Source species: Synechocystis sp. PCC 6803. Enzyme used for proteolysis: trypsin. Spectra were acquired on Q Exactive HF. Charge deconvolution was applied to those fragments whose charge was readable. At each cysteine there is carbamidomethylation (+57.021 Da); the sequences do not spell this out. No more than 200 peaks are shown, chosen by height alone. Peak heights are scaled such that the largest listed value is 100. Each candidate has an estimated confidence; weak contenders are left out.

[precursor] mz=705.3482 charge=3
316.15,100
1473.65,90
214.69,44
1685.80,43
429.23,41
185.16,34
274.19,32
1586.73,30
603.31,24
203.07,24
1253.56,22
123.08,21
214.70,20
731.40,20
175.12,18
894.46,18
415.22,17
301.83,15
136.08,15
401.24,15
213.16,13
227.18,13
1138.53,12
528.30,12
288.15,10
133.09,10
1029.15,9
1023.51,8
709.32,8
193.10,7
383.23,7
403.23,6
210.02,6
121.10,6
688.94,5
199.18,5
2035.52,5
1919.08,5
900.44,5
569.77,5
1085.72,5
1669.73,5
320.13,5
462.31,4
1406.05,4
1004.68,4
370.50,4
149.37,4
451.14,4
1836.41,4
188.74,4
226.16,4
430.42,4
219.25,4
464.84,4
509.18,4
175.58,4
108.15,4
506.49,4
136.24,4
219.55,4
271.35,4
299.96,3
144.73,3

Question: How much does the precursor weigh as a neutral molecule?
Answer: First m/z − 1.00728, then × 3: 2113.023 Da.

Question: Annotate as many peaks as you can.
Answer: [(175.12, "y1"), (274.19, "y2"), (403.23, "y3"), (603.31, "y5"), (731.40, "y6"), (894.46, "y7"), (1023.51, "y8"), (1138.53, "y9"), (569.77, "y9^2"), (1253.56, "y10"), (1473.65, "y12"), (1586.73, "y13"), (1685.80, "y14"), (203.07, "b2"), (316.15, "b3"), (429.23, "b4"), (528.30, "b5"), (288.15, "a3"), (401.24, "a4"), (185.16, "int(IV-CO)"), (199.18, "int(LI-CO)"), (213.16, "int(IV)"), (227.18, "int(LI)"), (451.14, "int(GYDD)"), (136.08, "immonium Y")]

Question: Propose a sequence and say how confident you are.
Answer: SDLIVIGYDDEYKAEEVR
Chance of being right: 0.99

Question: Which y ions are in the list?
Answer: y1, y2, y3, y5, y6, y7, y8, y9, y10, y12, y13 and y14.

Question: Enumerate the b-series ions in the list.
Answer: b2, b3, b4 and b5.

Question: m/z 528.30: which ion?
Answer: At m/z 528.30 the ion is b5, which denotes the first 5 residues (SDLIV), charge 1+.